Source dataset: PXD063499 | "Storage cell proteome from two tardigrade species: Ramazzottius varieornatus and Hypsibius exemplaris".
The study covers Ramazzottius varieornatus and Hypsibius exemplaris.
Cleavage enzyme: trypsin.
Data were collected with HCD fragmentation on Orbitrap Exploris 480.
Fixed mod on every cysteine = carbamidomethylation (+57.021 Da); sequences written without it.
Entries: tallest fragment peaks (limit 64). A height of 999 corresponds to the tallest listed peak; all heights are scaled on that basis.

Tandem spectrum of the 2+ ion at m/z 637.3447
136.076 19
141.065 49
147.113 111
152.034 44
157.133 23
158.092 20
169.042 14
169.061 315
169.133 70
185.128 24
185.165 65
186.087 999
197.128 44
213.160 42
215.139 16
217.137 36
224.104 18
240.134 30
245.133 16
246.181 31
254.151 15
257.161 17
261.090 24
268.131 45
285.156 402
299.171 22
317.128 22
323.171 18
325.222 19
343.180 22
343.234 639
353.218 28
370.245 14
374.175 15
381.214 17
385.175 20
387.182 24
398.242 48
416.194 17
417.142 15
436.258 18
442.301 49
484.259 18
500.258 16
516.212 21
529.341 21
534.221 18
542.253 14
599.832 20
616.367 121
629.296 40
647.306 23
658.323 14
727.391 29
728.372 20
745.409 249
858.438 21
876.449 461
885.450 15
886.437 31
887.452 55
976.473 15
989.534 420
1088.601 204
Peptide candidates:
1. GQVLMESSVPVK, 0.99
PTMs: none; Formula: C55H96N14O18S; Calculated mass: 1272.6748 Da; Mass error: +0.1 ppm; Backbone bonds with an ion: 9 of 11; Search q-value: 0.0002; Protein: TEP1-F (RvY_13322, A0A1D1VMF5); Residues: 537-548; Order taken from the database: G1-Q2
Ion assignments: 147.113 is y1; 158.092 is a2; 169.061 is b2-NH3; 169.133 is internal VP-CO; 185.165 is internal VL-CO; 186.087 is b2; 197.128 is internal VP; 213.160 is internal VL; 217.137 is internal LM-CO; 245.133 is internal LM; 246.181 is y2; 257.161 is a3; 261.090 is internal ME; 268.131 is b3-NH3; 285.156 is b3; 325.222 is y3-H2O; 343.234 is y3; 370.245 is a4; 374.175 is internal LME; 381.214 is b4-NH3; 398.242 is b4; 442.301 is y4; 599.832 is y11-H2O^2; 616.367 is y6; 658.323 is b6; 727.391 is y7-H2O; 745.409 is y7; 858.438 is y8-H2O; 876.449 is y8; 989.534 is y9; 1088.601 is y10